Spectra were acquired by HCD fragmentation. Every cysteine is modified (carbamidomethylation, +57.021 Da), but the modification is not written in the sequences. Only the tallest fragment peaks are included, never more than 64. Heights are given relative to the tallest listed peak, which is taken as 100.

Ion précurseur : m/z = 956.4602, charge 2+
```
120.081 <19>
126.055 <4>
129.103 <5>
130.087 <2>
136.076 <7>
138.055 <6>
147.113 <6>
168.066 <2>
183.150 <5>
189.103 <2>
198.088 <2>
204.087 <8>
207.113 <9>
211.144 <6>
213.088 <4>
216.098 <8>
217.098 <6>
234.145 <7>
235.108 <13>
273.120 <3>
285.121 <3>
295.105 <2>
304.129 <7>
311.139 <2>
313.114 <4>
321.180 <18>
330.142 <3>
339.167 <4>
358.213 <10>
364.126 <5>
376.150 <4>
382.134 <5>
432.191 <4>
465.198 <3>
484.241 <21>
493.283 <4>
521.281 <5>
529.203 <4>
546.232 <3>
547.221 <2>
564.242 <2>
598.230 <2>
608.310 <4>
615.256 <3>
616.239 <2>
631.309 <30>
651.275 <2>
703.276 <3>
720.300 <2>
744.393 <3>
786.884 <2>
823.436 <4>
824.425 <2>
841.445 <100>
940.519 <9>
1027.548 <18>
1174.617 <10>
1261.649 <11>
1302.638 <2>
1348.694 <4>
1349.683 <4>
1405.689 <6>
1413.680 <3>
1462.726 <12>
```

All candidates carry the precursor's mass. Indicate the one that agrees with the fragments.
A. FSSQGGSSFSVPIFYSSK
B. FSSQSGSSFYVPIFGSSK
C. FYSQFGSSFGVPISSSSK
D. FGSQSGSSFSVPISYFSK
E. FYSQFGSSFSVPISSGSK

The peptide is FSSQGGSSFSVPIFYSSK (A).

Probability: 99%
Matched peaks:
immonium F	120.081
y1-18	129.103
y1-17	130.087
immonium Y	136.076
y1	147.113
int. PI-28	183.150
int. SQ-18	198.088
a2	207.113
int. PI	211.144
int. SQ	216.098
b2-18	217.098
y2	234.145
b2	235.108
int. SQG	273.120
b3-18	304.129
int. FY	311.139
y3	321.180
int. SQGG	330.142
int. PIF	358.213
b4-18	432.191
y4	484.241
b6-18	546.232
b6-17	547.221
b6	564.242
int. PIFYS	608.310
y5	631.309
b7	651.275
b8-18	720.300
y6	744.393
y15-18^2+	786.884
y7-18	823.436
y7-17	824.425
y7	841.445
y8	940.519
y9	1027.548
y10	1174.617
y11	1261.649
y14	1462.726